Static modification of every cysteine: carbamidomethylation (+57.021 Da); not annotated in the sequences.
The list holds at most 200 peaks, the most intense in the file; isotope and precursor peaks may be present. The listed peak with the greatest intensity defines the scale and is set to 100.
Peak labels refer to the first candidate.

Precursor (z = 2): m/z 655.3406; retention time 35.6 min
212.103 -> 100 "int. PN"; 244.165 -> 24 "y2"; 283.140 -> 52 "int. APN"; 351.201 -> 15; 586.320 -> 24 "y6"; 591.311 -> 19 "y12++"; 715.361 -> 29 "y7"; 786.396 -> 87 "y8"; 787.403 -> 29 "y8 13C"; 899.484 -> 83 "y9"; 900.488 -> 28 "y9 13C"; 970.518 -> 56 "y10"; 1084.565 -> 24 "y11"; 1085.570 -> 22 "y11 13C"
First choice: GAPNALAESPASPK (99%)
Precursor error: -0.6 ppm
Intensity explained: 97%
Bond coverage: 8 of 13
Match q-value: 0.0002
Source protein: Nascent polypeptide-associated complex subunit alpha, muscle-specific form (Naca, P70670)
Taxon: Mus musculus
Order not fixed by the main ion series: G1-A2, S9-S12, P13-K14

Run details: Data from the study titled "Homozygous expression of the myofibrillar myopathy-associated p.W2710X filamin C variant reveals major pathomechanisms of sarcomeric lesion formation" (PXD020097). Sample: Mus musculus. Sample conditions: material: soleus muscle fiber sarcoplasm, laser-microdissected; extract: tryptic digest. The protein sample was treated with trypsin for digestion. The instrument was Q Exactive.